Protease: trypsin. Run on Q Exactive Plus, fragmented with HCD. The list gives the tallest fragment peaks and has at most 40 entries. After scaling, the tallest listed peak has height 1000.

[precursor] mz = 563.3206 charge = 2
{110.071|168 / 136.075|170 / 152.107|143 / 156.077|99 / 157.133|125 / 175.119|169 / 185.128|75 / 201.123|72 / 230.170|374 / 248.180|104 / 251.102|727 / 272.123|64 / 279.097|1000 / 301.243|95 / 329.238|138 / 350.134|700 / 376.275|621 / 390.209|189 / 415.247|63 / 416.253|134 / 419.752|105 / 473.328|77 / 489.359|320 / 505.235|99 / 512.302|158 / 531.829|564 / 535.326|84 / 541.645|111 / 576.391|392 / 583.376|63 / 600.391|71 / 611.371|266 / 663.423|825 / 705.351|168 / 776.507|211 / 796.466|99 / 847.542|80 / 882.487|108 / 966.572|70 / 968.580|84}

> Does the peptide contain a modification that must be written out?
Yes, this peptide carries a TMT 6/10/11-plex tag on K8.

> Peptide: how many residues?
Number of residues: 8.

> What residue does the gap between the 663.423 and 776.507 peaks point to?
Delta = 113.084; match: leucine or isoleucine (L/I) (residue mass 113.084).

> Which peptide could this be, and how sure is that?
DYALSSLK[TMT6plex] - 99%

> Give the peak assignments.
279.097 → b2
663.423 → y4
251.102 → a2
350.134 → b3
376.275 → y1
576.391 → y3
230.170 → cleaved tag
489.359 → y2
776.507 → y5
136.075 → immonium Y
157.133 → internal AL-CO
847.542 → y6
185.128 → internal AL
201.123 → internal LS

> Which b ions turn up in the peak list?
b2 and b3.

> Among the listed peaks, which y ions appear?
y1, y2, y3, y4, y5 and y6.

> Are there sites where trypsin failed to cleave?
None.

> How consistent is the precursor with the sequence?
Theoretical m/z 563.3213; mass error -1.2 ppm.